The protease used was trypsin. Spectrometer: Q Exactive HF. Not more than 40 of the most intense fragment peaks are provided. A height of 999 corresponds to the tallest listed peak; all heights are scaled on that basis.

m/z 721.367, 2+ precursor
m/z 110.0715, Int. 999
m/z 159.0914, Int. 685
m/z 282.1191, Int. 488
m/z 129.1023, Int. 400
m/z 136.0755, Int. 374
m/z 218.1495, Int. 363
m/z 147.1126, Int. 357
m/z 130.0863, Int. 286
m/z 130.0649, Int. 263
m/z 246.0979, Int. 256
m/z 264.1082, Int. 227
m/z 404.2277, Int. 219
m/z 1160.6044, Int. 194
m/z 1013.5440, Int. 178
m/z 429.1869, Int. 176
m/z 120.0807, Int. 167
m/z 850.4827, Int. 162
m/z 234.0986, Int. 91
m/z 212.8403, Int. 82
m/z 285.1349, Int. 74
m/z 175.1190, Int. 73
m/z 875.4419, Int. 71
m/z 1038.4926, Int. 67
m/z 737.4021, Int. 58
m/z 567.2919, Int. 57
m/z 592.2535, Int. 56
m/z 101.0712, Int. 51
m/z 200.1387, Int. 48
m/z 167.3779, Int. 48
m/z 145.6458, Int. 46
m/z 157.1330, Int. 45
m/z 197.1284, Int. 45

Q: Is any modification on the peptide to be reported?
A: No.

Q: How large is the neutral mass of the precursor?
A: Neutral mass: 1440.719 Da; formula: (m/z − 1.00728) × 2.

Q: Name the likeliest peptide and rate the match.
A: GSHFYLGLYWAK - 99%

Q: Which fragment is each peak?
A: 110.07 = immonium H; 120.08 = immonium F; 129.10 = y1-H2O; 130.09 = y1-NH3; 136.08 = immonium Y; 147.11 = y1; 159.09 = immonium W; 200.14 = y2-H2O; 218.15 = y2; 264.11 = b3-H2O; 282.12 = b3; 285.13 = internal HF; 404.23 = y3; 429.19 = b4; 567.29 = y4; 592.25 = b5; 737.40 = y6; 850.48 = y7; 875.44 = b8; 1013.54 = y8; 1038.49 = b9; 1160.60 = y9

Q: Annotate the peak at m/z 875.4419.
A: m/z 875.4419: b8, the first 8 residues (GSHFYLGL), charge 1+.

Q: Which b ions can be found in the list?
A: b3, b4, b5, b8 and b9.